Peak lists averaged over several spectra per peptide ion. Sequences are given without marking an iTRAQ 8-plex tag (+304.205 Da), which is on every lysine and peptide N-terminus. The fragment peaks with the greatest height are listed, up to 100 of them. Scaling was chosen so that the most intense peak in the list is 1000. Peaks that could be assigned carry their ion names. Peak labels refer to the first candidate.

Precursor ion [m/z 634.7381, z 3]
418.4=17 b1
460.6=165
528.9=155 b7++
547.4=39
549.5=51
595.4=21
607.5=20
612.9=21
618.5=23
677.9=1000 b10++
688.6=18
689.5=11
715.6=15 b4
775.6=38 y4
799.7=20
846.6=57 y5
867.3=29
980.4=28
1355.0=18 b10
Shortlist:
- LALLNNIANLPK (prob. 90%)
Modifications: only the fixed ones
Monoisotopic mass: 1901.1923 Da
Bond coverage: 5 of 11
Protein: Glycine--tRNA ligase, chloroplastic/mitochondrial 2 (EDD1, Q8L785)
Protein's organism: Arabidopsis thaliana
Residues whose order the peaks leave open: A2-L4, N5-I7, N9-L10, P11-K12

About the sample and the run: Source species: Arabidopsis thaliana. Fragmentation by CID. Expect fragment mass errors of up to 0.5 m/z.